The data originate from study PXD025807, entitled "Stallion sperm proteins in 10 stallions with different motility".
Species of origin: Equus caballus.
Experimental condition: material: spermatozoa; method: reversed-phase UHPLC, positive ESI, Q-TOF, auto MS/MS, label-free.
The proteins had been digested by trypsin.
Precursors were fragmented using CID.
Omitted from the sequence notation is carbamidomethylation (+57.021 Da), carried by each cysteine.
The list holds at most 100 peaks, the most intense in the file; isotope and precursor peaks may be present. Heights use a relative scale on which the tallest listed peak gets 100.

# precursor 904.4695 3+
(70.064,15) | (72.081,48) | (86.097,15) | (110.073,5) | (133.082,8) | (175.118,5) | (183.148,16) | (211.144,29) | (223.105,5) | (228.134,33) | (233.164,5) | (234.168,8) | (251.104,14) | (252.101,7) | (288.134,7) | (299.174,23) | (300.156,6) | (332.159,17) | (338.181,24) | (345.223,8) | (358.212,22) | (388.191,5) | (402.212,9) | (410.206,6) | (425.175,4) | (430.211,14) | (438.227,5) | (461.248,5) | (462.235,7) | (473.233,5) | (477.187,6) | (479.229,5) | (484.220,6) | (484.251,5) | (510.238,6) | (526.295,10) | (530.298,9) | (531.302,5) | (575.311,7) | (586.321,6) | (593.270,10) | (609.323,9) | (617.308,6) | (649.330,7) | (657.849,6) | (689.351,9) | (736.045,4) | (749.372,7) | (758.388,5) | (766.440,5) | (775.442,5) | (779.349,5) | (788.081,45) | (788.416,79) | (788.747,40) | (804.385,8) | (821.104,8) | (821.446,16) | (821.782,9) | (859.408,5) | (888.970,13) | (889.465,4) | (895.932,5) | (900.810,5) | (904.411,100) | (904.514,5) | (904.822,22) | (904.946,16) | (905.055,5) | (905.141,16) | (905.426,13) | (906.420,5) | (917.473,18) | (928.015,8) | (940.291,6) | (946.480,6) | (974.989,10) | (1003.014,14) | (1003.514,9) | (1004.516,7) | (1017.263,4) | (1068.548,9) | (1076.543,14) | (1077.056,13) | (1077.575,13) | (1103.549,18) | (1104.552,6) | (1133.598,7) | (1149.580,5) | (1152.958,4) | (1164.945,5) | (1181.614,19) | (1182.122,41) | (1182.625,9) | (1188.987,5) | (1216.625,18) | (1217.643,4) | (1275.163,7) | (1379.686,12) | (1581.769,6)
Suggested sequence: YSVPLFIDGNPVLLSHHNVVGDYR
Conf.: 90%
Mods: none
Formula: C125H187N33O35
Cleavages seen: 9 of 23
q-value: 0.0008
Protein match: F-actin-capping protein subunit alpha (LOC111773936, A0A3Q2HB92)
Organism: Equus caballus
Precursor neutral mass: 2710.387 Da
What each peak is: immonium P = 70.064, immonium V = 72.081, immonium L/I = 86.097, immonium H = 110.073, y1 = 175.118, a2 = 223.105, b2 = 251.104, b3-H2O = 332.159, y2 = 338.181, internal-PLF = 358.212, y4 = 510.238, internal-PLFID = 586.321, b6-H2O = 689.351, y21+++ = 788.081, y21+++ iso1 = 788.416, y21+++ iso2 = 788.747, y7-H2O = 804.385, y22+++ = 821.104, y22+++ iso1 = 821.446, y22+++ iso2 = 821.782, y16++ = 888.970, y16++ iso1 = 889.465, b8-H2O = 917.473, y17++ = 946.480, y18++ = 1003.014, y18++ iso1 = 1003.514, y19++ = 1076.543, y21++ = 1181.614, y21++ iso1 = 1182.122, y21++ iso2 = 1182.625